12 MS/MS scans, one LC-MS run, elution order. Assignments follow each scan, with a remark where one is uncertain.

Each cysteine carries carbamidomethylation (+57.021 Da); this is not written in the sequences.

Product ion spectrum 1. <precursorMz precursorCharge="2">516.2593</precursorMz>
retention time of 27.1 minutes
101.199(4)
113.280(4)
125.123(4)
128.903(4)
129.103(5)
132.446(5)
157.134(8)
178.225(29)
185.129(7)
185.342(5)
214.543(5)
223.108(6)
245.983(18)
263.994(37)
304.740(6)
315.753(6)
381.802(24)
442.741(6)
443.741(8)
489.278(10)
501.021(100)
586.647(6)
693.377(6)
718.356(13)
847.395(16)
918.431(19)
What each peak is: 157.134 a(2), 185.129 b(2), 489.278 y(4), 718.356 y(6), 847.395 y(7), 918.431 y(8)
Ranking: {"IAENDSINR": "very likely"}
Modified residues: none
Matched intensity: 20%
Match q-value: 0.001
Precursor neutral mass: 1030.504 Da

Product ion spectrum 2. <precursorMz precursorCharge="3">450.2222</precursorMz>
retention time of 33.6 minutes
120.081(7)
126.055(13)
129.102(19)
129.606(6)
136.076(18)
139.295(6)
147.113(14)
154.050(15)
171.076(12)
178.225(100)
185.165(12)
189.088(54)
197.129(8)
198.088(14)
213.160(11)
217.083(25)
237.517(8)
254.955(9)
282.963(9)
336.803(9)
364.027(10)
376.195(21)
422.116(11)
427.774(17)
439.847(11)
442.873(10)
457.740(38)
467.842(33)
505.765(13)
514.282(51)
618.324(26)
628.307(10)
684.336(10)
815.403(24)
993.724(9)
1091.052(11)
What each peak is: no ion series assigned
Ranking: not identified
Precursor neutral mass: 1347.645 Da

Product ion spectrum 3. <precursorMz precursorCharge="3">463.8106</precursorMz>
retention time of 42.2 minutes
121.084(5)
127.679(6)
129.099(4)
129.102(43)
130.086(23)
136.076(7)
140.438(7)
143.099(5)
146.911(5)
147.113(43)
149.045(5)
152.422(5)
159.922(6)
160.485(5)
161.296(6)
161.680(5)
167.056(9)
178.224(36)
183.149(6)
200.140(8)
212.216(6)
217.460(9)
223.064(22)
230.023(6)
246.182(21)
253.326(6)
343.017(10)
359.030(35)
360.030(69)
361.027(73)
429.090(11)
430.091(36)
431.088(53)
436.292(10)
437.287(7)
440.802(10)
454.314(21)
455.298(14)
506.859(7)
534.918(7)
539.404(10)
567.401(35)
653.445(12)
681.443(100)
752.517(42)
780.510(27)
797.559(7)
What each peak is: no ion series assigned
Ranking: unassigned
Precursor neutral mass: 1388.410 Da

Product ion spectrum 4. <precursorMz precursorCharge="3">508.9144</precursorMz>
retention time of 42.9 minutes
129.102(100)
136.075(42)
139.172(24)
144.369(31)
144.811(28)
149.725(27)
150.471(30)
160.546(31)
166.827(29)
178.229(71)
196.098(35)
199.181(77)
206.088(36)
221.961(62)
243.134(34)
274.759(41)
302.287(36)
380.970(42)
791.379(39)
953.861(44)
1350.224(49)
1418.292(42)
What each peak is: no ion series assigned
Ranking: unknown
Precursor neutral mass: 1523.721 Da

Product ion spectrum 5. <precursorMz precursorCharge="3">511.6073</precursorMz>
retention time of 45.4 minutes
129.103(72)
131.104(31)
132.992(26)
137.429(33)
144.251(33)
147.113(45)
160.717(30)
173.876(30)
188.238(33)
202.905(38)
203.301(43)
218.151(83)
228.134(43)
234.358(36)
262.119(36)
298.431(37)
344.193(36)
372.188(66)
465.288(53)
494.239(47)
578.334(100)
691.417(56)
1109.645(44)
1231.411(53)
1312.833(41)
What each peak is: 129.103 y(1)-H2O, 147.113 y(1), 218.151 y(2), 344.193 a(3), 372.188 b(3), 578.334 y(5), 691.417 y(6)
Ranking: {"KNEINENINFVAK": "very likely"}
Modified residues: none
Matched intensity: 40%
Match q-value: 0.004
Precursor neutral mass: 1531.800 Da

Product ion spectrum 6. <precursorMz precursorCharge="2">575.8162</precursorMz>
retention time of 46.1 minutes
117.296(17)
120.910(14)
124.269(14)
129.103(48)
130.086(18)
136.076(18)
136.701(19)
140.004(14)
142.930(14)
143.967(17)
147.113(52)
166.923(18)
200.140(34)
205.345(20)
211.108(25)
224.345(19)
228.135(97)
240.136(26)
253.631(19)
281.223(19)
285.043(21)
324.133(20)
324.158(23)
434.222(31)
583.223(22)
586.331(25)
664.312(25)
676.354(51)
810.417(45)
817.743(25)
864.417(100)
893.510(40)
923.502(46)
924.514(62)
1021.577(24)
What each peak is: 129.103 y(1)-H2O, 130.086 y(1)-NH3, 136.076 imm(Y), 147.113 y(1), 200.140 a(2), 211.108 b(2)-NH3, 228.135 b(2), 586.331 y(4), 810.417 y(6), 923.502 y(7)
Ranking: {"LNISHYYIK": "very likely"}
Modified residues: none
Matched intensity: 38%
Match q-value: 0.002
Precursor neutral mass: 1149.618 Da

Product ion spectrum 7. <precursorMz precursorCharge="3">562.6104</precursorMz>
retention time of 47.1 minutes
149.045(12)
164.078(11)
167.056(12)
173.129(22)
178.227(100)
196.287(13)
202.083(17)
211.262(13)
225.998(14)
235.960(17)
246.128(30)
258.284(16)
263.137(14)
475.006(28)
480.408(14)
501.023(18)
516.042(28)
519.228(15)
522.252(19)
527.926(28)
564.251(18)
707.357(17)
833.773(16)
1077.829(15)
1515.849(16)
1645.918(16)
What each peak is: no ion series assigned
Ranking: not identified
Precursor neutral mass: 1684.809 Da

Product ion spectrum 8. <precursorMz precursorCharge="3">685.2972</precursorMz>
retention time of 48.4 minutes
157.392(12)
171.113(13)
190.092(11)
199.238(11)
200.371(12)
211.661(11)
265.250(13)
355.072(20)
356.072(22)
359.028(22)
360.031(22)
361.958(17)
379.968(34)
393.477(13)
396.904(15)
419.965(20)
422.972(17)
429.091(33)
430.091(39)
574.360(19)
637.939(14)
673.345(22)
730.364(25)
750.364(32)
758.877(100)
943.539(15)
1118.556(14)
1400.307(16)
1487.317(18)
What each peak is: no ion series assigned
Ranking: none found
Precursor neutral mass: 2052.870 Da

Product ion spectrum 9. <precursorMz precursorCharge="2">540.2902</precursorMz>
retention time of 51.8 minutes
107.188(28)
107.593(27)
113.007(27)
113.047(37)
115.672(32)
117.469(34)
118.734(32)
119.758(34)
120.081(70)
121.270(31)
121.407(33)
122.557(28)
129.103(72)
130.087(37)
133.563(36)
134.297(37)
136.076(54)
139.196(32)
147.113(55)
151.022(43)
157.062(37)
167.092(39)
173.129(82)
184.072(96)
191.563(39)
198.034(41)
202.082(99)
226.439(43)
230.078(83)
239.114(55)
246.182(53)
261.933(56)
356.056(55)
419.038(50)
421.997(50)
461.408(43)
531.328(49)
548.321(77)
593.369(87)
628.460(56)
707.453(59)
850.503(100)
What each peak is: 129.103 y(1)-H2O, 130.087 y(1)-NH3, 136.076 imm(Y), 147.113 y(1), 202.082 a(2), 230.078 b(2), 246.182 y(2), 593.369 y(5), 850.503 y(8)
Ranking: {"NDGSLYAIVK": "likely"}
Precursor neutral mass: 1078.566 Da

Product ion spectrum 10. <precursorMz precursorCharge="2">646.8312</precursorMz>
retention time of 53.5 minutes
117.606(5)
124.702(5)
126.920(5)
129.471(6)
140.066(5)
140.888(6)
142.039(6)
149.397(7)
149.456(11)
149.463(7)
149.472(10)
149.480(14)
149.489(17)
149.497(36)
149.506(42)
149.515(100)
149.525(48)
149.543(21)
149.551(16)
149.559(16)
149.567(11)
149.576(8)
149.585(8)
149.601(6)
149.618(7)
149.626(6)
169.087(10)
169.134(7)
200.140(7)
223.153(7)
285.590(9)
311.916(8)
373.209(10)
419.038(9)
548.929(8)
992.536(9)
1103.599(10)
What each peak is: no ion series assigned
Ranking: no confident match
Precursor neutral mass: 1291.648 Da

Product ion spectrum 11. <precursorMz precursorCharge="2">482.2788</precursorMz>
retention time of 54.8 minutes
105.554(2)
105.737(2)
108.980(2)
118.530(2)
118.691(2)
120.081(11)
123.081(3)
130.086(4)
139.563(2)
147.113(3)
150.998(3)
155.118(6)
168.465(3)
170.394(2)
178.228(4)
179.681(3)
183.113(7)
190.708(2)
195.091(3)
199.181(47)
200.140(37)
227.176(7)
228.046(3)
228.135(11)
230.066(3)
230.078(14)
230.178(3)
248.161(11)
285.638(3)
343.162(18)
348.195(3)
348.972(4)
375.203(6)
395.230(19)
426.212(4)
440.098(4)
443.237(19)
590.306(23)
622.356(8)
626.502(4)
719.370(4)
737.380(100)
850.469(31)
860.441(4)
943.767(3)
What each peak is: 120.081 imm(F), 130.086 y(1)-NH3, 147.113 y(1), 199.181 a(2), 200.140 int NI-CO, 227.176 b(2), 228.135 int NI, 230.078 int DN, 248.161 y(2), 343.162 int IDN, 375.203 int NIF, 395.230 y(3), 622.356 y(5), 719.370 y(6)-H2O, 737.380 y(6), 850.469 y(7)
Ranking: {"IIDNIFTK": "very likely"}
Modified residues: none
Matched intensity: 72%
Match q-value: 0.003
Precursor neutral mass: 962.543 Da

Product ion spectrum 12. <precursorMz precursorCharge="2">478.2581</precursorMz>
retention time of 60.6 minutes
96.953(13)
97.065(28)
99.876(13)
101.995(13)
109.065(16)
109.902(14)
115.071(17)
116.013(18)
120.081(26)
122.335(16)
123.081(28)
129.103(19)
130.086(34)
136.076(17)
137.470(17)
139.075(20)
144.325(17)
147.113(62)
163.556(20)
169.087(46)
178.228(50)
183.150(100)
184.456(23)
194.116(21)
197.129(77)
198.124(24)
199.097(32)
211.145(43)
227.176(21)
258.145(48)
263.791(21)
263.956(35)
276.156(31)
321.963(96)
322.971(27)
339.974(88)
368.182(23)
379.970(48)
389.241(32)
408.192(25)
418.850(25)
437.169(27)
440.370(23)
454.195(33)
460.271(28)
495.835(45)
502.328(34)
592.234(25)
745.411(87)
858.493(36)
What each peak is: 129.103 y(1)-H2O, 130.086 y(1)-NH3, 147.113 y(1), 197.129 a(2), 258.145 y(2)-H2O, 276.156 y(2), 389.241 y(3), 437.169 b(4)-NH3, 454.195 b(4), 502.328 y(4)
Ranking: {"[-17.0265]-QINDLIEK": "likely"}
Precursor neutral mass: 954.502 Da

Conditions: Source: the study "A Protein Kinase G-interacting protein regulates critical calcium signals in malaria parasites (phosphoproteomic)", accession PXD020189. Sample source (organism): Plasmodium berghei ANKA. Recorded for this sample: strain: ANKA. Proteins were subjected to digestion with trypsin. MS/MS acquired on Orbitrap Fusion Lumos.